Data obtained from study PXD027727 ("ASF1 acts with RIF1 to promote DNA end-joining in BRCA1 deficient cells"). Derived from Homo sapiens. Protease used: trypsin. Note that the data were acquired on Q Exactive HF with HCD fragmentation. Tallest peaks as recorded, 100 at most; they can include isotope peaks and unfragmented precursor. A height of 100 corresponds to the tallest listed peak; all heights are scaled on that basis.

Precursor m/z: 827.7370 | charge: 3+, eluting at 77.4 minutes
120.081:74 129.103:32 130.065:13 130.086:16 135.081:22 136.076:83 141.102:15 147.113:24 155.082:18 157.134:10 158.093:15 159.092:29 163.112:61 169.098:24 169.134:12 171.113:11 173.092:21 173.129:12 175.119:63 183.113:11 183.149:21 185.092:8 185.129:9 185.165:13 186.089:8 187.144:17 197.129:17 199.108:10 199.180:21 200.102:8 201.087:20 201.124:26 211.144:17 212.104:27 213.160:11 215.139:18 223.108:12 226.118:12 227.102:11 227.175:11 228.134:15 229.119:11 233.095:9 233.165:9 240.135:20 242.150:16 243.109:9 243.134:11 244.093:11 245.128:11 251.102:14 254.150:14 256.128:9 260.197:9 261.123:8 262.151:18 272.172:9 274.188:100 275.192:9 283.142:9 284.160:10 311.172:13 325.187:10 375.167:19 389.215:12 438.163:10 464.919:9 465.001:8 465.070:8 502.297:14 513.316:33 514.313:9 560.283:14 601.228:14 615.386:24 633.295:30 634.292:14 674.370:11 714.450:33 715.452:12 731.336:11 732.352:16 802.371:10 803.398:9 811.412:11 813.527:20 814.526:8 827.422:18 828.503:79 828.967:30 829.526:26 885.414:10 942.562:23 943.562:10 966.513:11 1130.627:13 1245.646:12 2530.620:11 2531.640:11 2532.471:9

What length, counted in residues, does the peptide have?
22 residues.

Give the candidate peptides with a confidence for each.
1) QDPNYLATMAMDGMEVVILDVR, 99%

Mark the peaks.
274.188 [y2], 136.076 [imm. Y], 175.119 [y1], 714.450 [y6], 615.386 [y5], 942.562 [y8], 813.527 [y7], 375.167 [int(PNY)], 158.093 [y1-NH3], 502.297 [y4], 601.228 [b5-NH3], 1130.627 [y10], 389.215 [y3], 1245.646 [y11], 715.452 [y6 13C], 244.093 [b2], 731.336 [b6], 943.562 [y8 13C], 802.371 [b7], 885.414 [b8-H2O], 438.163 [b4-NH3], 275.192 [y2 13C], 814.526 [y7 13C]

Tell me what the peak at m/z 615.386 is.
For m/z 615.386, the assignment is y5: the last 5 residues (ILDVR), charge 1+.

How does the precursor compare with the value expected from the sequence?
Using the theoretical m/z of 827.7323, one obtains an error of +5.7 ppm.

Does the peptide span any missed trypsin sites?
No.